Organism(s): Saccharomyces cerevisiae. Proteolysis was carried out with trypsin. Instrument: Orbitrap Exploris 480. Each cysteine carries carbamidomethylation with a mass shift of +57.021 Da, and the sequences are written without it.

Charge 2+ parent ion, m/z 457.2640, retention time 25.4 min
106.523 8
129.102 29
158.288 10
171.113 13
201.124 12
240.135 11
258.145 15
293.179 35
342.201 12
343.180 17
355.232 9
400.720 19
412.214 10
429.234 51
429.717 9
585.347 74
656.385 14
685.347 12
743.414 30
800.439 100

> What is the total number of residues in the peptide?
It has 9 residues.

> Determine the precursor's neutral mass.
912.513 Da = 2 × (m/z − 1.00728).

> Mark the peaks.
585.347 → y5
293.179 → y5 2+
656.385 → y6 +A
743.414 → y7 +S
800.439 → y8 +G
400.720 → y8 2+
171.113 → b2 +IG
258.145 → b3 +S
240.135 → b3-H2O

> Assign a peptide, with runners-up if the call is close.
IGSAPNAKR
Probability correct: 99%

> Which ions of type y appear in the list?
y5, y6, y7 and y8.